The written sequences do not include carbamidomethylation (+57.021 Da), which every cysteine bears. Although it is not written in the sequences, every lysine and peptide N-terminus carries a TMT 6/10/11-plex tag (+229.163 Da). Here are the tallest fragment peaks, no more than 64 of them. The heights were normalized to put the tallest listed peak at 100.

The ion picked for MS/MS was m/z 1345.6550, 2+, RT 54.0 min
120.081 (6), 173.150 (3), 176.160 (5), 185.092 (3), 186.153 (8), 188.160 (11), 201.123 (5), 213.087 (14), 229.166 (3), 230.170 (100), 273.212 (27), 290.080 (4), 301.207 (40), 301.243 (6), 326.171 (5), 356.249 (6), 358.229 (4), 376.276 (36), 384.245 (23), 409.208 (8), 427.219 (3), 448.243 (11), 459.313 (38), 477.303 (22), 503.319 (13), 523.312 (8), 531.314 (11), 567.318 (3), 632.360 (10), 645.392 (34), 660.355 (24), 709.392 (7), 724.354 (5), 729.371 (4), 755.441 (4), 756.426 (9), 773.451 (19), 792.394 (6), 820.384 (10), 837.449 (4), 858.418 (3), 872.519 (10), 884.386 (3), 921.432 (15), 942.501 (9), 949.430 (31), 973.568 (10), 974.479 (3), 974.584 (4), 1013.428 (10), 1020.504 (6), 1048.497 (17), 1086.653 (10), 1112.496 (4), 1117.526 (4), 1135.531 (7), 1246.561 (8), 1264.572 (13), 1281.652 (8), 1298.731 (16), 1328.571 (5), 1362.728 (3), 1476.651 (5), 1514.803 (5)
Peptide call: AM(+15.99)FECEVSEPDITVQWM(+15.99)K (very strong, 99%)
Monoisotopic mass: 2689.2843 Da
Precursor error: +4.1 ppm
Share of listed intensity explained: 73%
Measured neutral mass: 2689.295 Da
Order taken from the database: S8-E9, P10-V14
Peak identities: 376.276: y1+ | 523.312: y2+ | 709.392: y3+ | 837.449: y4+ | 1362.728: y9+ | 1048.497: y15++ | 301.207: b1+ | 448.243: b2+ | 724.354: b4+ | 884.386: b5+ | 1013.428: b6+ | 1112.496: b7+ | 1328.571: b9+ | 459.313: y2-CH4SO+ | 645.392: y3-CH4SO+ | 773.451: y4-CH4SO+ | 872.519: y5-CH4SO+ | 973.568: y6-CH4SO+ | 1086.653: y7-CH4SO+ | 1298.731: y9-CH4SO+ | 1514.803: y11-CH4SO+ | 384.245: b2-CH4SO+ | 531.314: b3-CH4SO+ | 660.355: b4-CH4SO+ | 820.384: b5-CH4SO+ | 949.430: b6-CH4SO+ | 1135.531: b8-CH4SO+ | 1264.572: b9-CH4SO+ | 1476.651: b11-CH4SO+ | 273.212: a1+ | 567.318: a3+ | 326.171: internal PDI | 427.219: internal PDIT | 120.081: imm F | 230.170: whole tag

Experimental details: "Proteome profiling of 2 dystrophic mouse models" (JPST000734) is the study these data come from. The sample analysed here came from Mus musculus. Sample conditions: strain: C57BL/6 background; material: tibialis anterior muscle; health: mixed: healthy and Duchenne muscular dystrophy models; time: 16 weeks of age; multiplexed genotypes: wild type, mdx, mdx52 (3 mice each); fraction: IEF fraction 19. For digestion, trypsin was used. The fragmentation method was HCD, and the measurements were made on Q Exactive.